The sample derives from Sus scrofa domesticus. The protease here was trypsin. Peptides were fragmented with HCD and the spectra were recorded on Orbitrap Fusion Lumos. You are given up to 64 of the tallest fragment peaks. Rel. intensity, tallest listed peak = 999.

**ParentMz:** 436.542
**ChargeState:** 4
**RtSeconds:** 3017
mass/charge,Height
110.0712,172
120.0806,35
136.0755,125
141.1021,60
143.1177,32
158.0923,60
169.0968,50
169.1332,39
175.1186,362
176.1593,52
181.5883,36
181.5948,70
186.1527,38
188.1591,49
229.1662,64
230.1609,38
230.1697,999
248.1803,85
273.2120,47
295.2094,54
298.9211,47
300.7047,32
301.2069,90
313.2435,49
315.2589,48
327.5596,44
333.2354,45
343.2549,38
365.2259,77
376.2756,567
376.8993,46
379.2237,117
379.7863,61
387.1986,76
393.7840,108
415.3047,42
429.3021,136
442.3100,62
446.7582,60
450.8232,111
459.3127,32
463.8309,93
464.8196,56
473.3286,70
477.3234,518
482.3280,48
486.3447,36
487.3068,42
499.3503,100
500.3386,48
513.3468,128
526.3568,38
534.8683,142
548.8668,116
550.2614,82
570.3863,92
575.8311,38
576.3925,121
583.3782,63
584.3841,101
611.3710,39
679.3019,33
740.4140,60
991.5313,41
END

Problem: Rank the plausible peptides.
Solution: AK(+229.16)K(+229.16)PAAAAVTK(+229.16) - high

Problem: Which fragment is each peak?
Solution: 376.2756 -> y1+ +K(+229.16), 477.3234 -> y2+ +T, 576.3925 -> y3+ +V, 429.3021 -> b2+ +AK(+229.16), 393.7840 -> b3++ +K(+229.16), 442.3100 -> b4++ +P, 295.2094 -> b4+++, 513.3468 -> b6++ +AA, 548.8668 -> b7++ +A, 584.3841 -> b8++ +A, 459.3127 -> y2-H2O+, 230.1609 -> y2-H2O++, 526.3568 -> int K(+229.16)PA, 230.1697 -> cleaved tag

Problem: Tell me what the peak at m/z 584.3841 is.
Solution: m/z 584.3841 is b8++: the first 8 residues (AKKPAAAA), charge 2+.

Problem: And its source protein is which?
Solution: Histone H2B (A0A8W4FCQ5), residues 140 to 150 (other genes whose proteins hold it: 6).

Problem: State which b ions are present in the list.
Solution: b2, b3, b4, b6, b7 and b8.

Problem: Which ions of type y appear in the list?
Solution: y1, y2 and y3.